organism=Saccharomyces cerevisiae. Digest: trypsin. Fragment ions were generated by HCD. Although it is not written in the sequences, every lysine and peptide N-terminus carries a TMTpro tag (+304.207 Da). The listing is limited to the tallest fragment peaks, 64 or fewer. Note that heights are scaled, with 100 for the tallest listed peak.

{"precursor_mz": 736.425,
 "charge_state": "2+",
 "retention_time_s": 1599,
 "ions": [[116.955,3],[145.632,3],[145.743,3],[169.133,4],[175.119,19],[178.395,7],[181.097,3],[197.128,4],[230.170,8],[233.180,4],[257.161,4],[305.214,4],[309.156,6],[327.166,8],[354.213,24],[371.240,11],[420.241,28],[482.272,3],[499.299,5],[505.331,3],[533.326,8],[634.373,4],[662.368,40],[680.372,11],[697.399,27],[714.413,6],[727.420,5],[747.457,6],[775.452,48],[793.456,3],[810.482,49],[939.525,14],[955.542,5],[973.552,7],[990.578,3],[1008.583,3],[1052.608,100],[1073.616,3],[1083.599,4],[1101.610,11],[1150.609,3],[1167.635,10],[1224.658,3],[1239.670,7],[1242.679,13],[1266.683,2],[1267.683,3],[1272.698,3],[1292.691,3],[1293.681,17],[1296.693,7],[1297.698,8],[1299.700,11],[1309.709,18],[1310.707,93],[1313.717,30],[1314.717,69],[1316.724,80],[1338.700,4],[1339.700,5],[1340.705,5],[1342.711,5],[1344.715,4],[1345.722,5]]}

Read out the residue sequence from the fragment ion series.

In neutral form, the 2+ precursor at m/z 736.425 has a mass of 1470.835 Da.

y ladder (C-terminus first), start = water + proton (19.018):
y1 175.119: +156.101 = R
y3 371.240: +196.121 = a gap that fits P + V (order open)
y4 499.299: +128.059 = Q
y6 697.399: +198.100 = a gap that fits P + T (order open)
y7 810.482: +113.083 = L/I
y8 939.525: +129.043 = E
y9 1052.608: +113.083 = L/I
Remainder from the last y ion to MH+: 419.23 = D with the terminal +304.21

With a proton (1.007) as the starting point, the b ladder from the N-terminus reads:
b1 420.241: +419.234 = D with the terminal +304.21
b2 533.326: +113.085 = L/I
b3 662.368: +129.042 = E
b4 775.452: +113.084 = L/I
b6 973.552: +198.100 = a gap that fits P + T (order open)
b7 1101.610: +128.058 = Q
From the last b ion to the whole peptide (MH+ - H2O): 352.22 = an unresolved gap

From these steps alone: DLEL(198.100 Da)Q(196.121 Da)R. I and L are not distinguished.

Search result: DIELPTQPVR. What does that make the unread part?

198.100: PT, 198.100 by calculation
196.121: PV, 196.121 by calculation
Peptide mass: 1470.837 Da (calculated).

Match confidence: 0.99
Peak assignments: 175.119 = y1+ +R, 371.240 = y3+ +PV, 499.299 = y4+ +Q, 697.399 = y6+ +PT, 810.482 = y7+ +L, 939.525 = y8+ +E, 1052.608 = y9+ +I, 420.241 = b1+ +D, 533.326 = b2+ +I, 662.368 = b3+ +E, 775.452 = b4+ +L, 973.552 = b6+ +PT, 1101.610 = b7+ +Q, 257.161 = y2-NH3+, 354.213 = y3-NH3+, 482.272 = y4-NH3+, 680.372 = y6-NH3+, 793.456 = y7-NH3+, 955.542 = b6-H2O+, 1083.599 = b7-H2O+, 505.331 = a2+, 634.373 = a3+, 747.457 = a4+, 1073.616 = a7+, 727.420 = parent-H2O++, 169.133 = int(PV-CO), 197.128 = int(PV), 309.156 = int(PTQ-H2O), 327.166 = int(PTQ), 305.214 = tag ion